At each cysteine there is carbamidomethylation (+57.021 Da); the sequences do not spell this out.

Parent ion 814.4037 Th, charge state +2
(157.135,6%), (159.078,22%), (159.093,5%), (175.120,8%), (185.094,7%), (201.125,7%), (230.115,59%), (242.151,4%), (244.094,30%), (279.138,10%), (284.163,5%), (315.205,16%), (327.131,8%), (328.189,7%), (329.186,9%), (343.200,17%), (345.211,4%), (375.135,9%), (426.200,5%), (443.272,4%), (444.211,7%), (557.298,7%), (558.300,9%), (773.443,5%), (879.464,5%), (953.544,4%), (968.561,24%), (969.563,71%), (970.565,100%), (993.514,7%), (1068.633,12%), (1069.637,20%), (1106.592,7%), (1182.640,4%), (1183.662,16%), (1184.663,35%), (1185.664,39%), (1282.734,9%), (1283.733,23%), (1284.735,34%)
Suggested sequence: DQMFLNSSALMAATK
Confidence in the match: 90%
Elemental formula: C69H114N18O23S2
Theoretical neutral mass: 1626.7746 Da
Mass error: +11.2 ppm
Cleavages seen: 5 of 14
Residues the ladder does not order: D1-Q2, S7-K15
Explained peaks: b2 244.094, b3 375.135, y9 879.464, y10 993.514, y11 1106.592

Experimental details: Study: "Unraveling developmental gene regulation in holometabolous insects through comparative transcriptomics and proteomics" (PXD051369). The sample under study is from Bombyx mori. For digestion, trypsin was used. Instrument: Orbitrap Exploris 480, HCD.